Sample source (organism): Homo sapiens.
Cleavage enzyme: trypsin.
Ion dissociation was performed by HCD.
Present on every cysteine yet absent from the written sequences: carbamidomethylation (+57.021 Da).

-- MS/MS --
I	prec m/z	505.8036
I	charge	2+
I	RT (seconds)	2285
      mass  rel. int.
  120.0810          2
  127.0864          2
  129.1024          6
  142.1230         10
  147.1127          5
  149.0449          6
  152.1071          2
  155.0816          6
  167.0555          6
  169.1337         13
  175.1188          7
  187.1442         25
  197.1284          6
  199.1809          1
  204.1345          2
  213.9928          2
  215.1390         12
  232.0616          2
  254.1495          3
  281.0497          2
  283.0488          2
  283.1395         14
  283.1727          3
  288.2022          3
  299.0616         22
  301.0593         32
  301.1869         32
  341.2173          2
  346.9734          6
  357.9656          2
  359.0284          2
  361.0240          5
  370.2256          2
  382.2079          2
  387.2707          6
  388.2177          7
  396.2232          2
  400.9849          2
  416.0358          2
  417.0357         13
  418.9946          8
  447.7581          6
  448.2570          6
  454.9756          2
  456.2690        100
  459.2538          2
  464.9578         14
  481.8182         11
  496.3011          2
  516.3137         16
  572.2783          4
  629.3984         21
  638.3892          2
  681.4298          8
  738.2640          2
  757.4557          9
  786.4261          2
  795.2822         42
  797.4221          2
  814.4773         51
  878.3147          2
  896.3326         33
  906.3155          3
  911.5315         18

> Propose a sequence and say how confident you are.
VPGQIEVLR (0.99)

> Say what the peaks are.
175.12 → y1
288.20 → y2
387.27 → y3
516.31 → y4
629.40 → y5
757.46 → y6
814.48 → y7
911.53 → y8
456.27 → y8(2+)
197.13 → b2
254.15 → b3
382.21 → b4
370.23 → y6-H2O(2+)
447.76 → y8-NH3(2+)
169.13 → a2
127.09 → int. PG-CO
155.08 → int. PG
283.14 → int. PGQ
396.22 → int. PGQI
448.26 → y8-NH3(2+) M+1

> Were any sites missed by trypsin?
No missed cleavages.

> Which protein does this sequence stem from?
E3 ubiquitin-protein ligase TRIM17 (TRIM17, Q9Y577), residues 283 to 291.

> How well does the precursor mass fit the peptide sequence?
Against the calculated m/z of 505.8033, the error is +0.6 ppm.

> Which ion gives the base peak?
m/z 456.2690: y8(2+), the last 8 residues (PGQIEVLR), charge 2+.